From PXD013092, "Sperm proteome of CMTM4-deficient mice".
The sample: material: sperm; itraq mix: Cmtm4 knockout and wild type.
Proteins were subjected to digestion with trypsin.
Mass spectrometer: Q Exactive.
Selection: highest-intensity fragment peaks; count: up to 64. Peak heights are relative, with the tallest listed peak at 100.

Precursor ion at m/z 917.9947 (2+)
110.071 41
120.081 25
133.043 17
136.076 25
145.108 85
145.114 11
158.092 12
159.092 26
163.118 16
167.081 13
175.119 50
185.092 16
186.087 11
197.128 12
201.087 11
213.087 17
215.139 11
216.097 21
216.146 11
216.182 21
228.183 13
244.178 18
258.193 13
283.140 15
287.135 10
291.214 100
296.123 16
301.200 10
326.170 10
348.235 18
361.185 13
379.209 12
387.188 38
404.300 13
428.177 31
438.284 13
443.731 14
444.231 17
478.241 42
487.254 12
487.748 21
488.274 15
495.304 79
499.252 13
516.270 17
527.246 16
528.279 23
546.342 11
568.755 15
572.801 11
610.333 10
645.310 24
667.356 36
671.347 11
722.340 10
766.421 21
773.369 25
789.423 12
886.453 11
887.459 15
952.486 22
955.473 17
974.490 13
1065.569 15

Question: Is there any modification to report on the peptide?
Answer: Yes, report an iTRAQ 4-plex tag on the N-terminus and an iTRAQ 4-plex tag on K15.

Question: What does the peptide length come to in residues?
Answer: A total of 15 residues.

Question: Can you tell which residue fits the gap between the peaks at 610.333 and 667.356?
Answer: The separation is 57.023, consistent with glycine (G) at residue mass 57.021.

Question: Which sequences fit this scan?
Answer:
- (+144.10)-VPSENVLGEVGDGFK(+144.10): secure

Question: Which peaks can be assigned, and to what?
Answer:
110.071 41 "unassigned"
120.081 25 "imm F"
133.043 17 "unassigned"
136.076 25 "unassigned"
145.108 85 "cleaved tag"
145.114 11 "unassigned"
158.092 12 "unassigned"
159.092 26 "unassigned"
163.118 16 "unassigned"
167.081 13 "unassigned"
175.119 50 "unassigned"
185.092 16 "unassigned"
186.087 11 "unassigned"
197.128 12 "unassigned"
201.087 11 "unassigned"
213.087 17 "unassigned"
215.139 11 "unassigned"
216.097 21 "unassigned"
216.146 11 "unassigned"
216.182 21 "a1"
228.183 13 "unassigned"
244.178 18 "b1"
258.193 13 "unassigned"
283.140 15 "unassigned"
287.135 10 "unassigned"
291.214 100 "y1"
296.123 16 "unassigned"
301.200 10 "unassigned"
326.170 10 "unassigned"
348.235 18 "unassigned"
361.185 13 "unassigned"
379.209 12 "unassigned"
387.188 38 "unassigned"
404.300 13 "unassigned"
428.177 31 "PSEN internal"
438.284 13 "y2"
443.731 14 "unassigned"
444.231 17 "unassigned"
478.241 42 "unassigned"
487.254 12 "unassigned"
487.748 21 "unassigned"
488.274 15 "unassigned"
495.304 79 "y3"
499.252 13 "unassigned"
516.270 17 "unassigned"
527.246 16 "PSENV internal"
528.279 23 "unassigned"
546.342 11 "unassigned"
568.755 15 "unassigned"
572.801 11 "unassigned"
610.333 10 "y4"
645.310 24 "unassigned"
667.356 36 "y5"
671.347 11 "b5"
722.340 10 "unassigned"
766.421 21 "y6"
773.369 25 "unassigned"
789.423 12 "unassigned"
886.453 11 "unassigned"
887.459 15 "unassigned"
952.486 22 "y8"
955.473 17 "unassigned"
974.490 13 "unassigned"
1065.569 15 "y9"

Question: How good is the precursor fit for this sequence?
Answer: Calculated m/z: 917.9931; error: +1.8 ppm.

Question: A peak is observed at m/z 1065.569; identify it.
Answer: The peak at m/z 1065.569 is assigned to y9, which represents the last 9 residues (LGEVGDGFK), charge 1+.

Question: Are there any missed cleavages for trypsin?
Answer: None.

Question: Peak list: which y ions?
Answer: y1, y2, y3, y4, y5, y6, y8 and y9.